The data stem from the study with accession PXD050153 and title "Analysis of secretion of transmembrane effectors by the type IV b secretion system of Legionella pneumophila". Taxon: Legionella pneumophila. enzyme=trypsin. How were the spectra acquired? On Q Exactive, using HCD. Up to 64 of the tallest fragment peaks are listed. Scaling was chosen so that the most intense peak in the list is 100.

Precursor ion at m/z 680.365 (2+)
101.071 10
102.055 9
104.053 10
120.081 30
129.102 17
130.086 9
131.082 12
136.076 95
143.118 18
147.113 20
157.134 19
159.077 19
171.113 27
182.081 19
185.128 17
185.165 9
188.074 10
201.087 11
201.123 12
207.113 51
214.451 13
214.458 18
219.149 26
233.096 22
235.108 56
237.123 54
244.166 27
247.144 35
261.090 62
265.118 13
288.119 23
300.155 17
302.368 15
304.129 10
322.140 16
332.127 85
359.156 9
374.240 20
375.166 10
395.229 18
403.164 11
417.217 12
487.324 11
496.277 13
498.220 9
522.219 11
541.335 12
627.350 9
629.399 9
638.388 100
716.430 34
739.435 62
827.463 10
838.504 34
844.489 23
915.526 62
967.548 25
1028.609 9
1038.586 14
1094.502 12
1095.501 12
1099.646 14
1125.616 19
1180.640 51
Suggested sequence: MEAIAQSAAIGAVK
Probability correct: 0.90
Modified residues: none | Elemental formula: C58H102N16O19S | Calculated monoisotopic mass: 1358.7228 Da | Matched intensity: 30% | Backbone bonds with an ion: 9 of 13 | Order taken from the database: M1-E2, G11-V13
Peak identities:
m/z 101.071: imm Q
m/z 102.055: imm E
m/z 104.053: imm M
m/z 129.102: y1-H2O
m/z 130.086: y1-NH3
m/z 147.113: y1
m/z 233.096: a2
m/z 261.090: b2
m/z 304.129: a3
m/z 332.127: b3
m/z 374.240: y4
m/z 487.324: y5
m/z 541.335: y6-NH3
m/z 629.399: y7
m/z 716.430: y8
m/z 827.463: y9-NH3
m/z 844.489: y9
m/z 915.526: y10
m/z 1028.609: y11
m/z 1099.646: y12